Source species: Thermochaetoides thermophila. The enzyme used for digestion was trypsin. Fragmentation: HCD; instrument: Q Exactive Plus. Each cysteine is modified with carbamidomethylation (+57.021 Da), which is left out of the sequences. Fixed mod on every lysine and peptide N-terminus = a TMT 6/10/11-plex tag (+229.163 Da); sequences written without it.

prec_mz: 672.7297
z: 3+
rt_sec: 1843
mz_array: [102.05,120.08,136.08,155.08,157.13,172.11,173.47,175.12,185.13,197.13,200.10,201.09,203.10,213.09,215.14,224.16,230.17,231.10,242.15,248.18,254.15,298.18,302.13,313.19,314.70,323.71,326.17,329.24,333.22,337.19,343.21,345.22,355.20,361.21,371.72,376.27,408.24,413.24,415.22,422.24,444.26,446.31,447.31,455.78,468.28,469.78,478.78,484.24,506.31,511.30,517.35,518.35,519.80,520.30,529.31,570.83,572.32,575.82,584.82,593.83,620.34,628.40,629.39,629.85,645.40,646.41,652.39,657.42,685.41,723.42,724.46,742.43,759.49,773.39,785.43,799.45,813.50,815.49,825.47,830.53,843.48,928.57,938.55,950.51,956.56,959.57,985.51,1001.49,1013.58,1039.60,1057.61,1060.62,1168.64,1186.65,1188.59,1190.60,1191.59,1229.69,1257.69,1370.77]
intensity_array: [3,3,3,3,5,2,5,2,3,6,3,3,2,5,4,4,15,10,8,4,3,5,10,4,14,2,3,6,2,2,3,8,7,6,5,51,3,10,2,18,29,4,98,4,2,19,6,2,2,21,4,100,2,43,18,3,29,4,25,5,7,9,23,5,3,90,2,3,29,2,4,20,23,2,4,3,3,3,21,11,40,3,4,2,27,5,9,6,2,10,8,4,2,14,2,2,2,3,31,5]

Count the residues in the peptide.
15 residues.

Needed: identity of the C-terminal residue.
K, lysine.

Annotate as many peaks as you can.
102.05 [imm(E)]; 157.13 [int(AI-CO)]; 172.11 [int(QA-CO)]; 185.13 [int(AI)]; 197.13 [int(TL-H2O)]; 200.10 [int(QA)]; 201.09 [int(EA)]; 203.10 [int(TE-CO)]; 213.09 [int(TE-H2O)]; 215.14 [int(TL)]; 224.16 [y2++]; 230.17 [whole tag]; 231.10 [int(TE)]; 242.15 [int(QI)]; 302.13 [int(TEA)]; 313.19 [int(AIQ)]; 323.71 [y4++]; 329.24 [b1]; 376.27 [y1]; 415.22 [int(LTEA)]; 444.26 [b2]; 447.31 [y2]; 518.35 [y3]; 572.32 [b3]; 628.40 [y4-H2O]; 629.39 [y4-NH3]; 646.41 [y4]; 657.42 [a4]; 685.41 [b4]; 742.43 [b5]; 759.49 [y5]; 813.50 [y6-NH3]; 815.49 [a6]; 825.47 [b6-H2O]; 830.53 [y6]; 843.48 [b6]; 928.57 [a7]; 938.55 [b7-H2O]; 956.56 [b7]; 959.57 [y7]; 1039.60 [b8-H2O]; 1057.61 [b8]; 1060.62 [y8]; 1168.64 [b9-H2O]; 1186.65 [b9]; 1229.69 [a10]; 1257.69 [b10]; 1370.77 [b11]

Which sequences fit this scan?
VN[+0.9840]QIGTLTEAIQAAK - firm

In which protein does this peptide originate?
Enolase (CTHT_0067300, G0SGR6, Chaetomium thermophilum), residues 348 to 362.

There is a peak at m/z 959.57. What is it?
mz=959.57; ion=y7; description=the last 7 residues (EAIQAAK), charge 1+

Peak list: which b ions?
b1, b2, b3, b4, b5, b6, b7, b8, b9, b10 and b11.

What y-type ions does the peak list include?
y1, y2, y3, y4, y5, y6, y7 and y8.